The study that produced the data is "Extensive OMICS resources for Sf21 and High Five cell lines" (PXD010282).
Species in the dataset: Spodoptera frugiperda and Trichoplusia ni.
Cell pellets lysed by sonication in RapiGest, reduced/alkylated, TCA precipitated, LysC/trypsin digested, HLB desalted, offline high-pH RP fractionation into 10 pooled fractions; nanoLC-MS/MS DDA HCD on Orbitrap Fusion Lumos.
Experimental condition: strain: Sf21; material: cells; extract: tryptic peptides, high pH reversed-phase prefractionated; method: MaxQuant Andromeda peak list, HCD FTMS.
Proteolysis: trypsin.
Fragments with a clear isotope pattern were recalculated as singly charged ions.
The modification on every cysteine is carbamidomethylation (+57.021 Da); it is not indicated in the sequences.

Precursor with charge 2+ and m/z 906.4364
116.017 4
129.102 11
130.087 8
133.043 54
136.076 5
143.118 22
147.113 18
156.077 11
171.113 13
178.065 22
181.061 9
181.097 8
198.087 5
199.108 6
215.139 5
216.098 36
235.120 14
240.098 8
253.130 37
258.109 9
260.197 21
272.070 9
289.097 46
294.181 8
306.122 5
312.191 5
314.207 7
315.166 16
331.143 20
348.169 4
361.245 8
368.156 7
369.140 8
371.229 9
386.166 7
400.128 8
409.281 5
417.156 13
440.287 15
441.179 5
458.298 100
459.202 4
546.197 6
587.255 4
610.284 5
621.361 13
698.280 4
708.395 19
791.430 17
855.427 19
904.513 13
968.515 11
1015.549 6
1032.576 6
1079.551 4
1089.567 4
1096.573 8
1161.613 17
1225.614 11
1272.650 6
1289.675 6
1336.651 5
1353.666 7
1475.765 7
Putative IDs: {"GICQQEQIM(+15.99)SYPTLK": "firm, 99%"}
Mods: oxidation on M9; Formula: C77H126N20O26S2; Calculated monoisotopic mass: 1810.8594 Da; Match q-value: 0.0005; Observed mass: 1810.858 Da; Residues the ladder does not order: G1-I2
Explained peaks: y1-H2O at 129.102, y1-NH3 at 130.087, imm(C(cam)) at 133.043, imm(Y) at 136.076, a2 at 143.118, y1 at 147.113, b2 at 171.113, internal PT-H2O at 181.097, internal PT at 199.108, internal TL at 215.139, internal QE-H2O at 240.098, internal QE at 258.109, y2 at 260.197, internal CQ at 289.097, internal PTL-H2O at 294.181, internal PTL at 312.191, b3 at 331.143, y3 at 361.245, internal QQE-H2O at 368.156, internal QQE at 386.166, internal CQQ at 417.156, y4-H2O at 440.287, y4 at 458.298, b4 at 459.202, internal CQQE at 546.197, b5 at 587.255, y5 at 621.361, y6 at 708.395, y7-CH4SO at 791.430, y7 at 855.427, y8-CH4SO at 904.513, y8 at 968.515, y9-CH4SO at 1032.576, y9-NH3 at 1079.551, y9 at 1096.573, y10-CH4SO at 1161.613, y10 at 1225.614, y11-CH4SO at 1289.675, y11-NH3 at 1336.651, y11 at 1353.666